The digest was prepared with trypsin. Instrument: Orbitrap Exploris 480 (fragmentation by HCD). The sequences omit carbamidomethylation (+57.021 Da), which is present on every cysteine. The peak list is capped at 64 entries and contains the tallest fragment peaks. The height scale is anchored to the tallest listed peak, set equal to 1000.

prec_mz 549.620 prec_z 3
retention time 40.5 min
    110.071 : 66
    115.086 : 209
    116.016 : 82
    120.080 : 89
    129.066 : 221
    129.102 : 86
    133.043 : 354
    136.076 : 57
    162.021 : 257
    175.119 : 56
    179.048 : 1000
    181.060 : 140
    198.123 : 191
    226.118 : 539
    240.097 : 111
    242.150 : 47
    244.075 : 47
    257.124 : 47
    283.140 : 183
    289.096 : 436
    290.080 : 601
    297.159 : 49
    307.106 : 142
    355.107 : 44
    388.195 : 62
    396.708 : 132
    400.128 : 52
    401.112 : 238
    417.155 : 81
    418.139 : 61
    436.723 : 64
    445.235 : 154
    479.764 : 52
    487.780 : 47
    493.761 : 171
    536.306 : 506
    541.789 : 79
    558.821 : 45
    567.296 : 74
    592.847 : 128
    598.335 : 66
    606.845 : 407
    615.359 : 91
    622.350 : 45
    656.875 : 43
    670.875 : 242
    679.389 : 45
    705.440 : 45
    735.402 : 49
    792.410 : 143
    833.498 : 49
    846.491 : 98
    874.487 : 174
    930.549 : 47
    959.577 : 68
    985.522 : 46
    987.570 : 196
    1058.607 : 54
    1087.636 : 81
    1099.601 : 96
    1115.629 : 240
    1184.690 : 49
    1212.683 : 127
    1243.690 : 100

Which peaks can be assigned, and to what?
179.05 y1 +C, 307.11 y2 +Q, 226.12 b2 +PQ, 283.14 b3 +G, 792.41 b7, 396.71 b7^2+, 445.24 b8^2+ +P, 493.76 b9^2+ +P, 1099.60 b10 +L, 1212.68 b11 +L, 606.85 b11^2+, 670.88 b12^2+ +Q, 289.10 y2-H2O, 290.08 y2-NH3, 417.16 y3-H2O, 418.14 y3-NH3, 388.20 b7-NH3^2+, 436.72 b8-NH3^2+, 541.79 b10-NH3^2+, 598.34 b11-NH3^2+, 198.12 a2, 1184.69 a11, 242.15 internal-LQ, 257.12 internal-QQ, 133.04 Imm-C(cam)

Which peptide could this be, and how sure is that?
PQGPQQRPPLLQQC
Probability: 99%

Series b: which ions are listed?
b2, b3, b7, b8, b9, b10, b11 and b12.

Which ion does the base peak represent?
The ion y1 accounts for m/z 179.048: the last residue (C), charge 1+.